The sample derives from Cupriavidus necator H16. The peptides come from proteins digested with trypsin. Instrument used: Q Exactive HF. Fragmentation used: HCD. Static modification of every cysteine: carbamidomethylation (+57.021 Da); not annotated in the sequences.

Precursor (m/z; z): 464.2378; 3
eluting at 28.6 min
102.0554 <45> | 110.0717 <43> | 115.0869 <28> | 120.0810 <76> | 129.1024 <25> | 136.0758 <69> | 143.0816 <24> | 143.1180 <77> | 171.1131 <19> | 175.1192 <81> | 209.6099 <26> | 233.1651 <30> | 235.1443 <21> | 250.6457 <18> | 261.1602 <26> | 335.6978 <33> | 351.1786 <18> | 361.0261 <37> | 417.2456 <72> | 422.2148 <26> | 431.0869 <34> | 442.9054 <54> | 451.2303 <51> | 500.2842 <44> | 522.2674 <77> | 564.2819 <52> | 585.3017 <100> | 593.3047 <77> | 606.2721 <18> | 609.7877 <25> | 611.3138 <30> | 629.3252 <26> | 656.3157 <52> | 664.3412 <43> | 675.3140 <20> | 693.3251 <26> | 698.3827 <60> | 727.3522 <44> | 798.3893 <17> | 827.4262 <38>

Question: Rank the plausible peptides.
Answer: AVREELEM[+15.9949]IER - confident

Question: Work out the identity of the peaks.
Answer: Imm-E (102.06), a2 (143.12), b2 (171.11), y1 (175.12), y3 (417.25), p-CH4SO+++ (442.91), y4-CH4SO (500.28), y4 (564.28), b5 (585.30), y5-CH4SO (629.33), y5-H2O (675.31), y5 (693.33), b6 (698.38), b7 (827.43)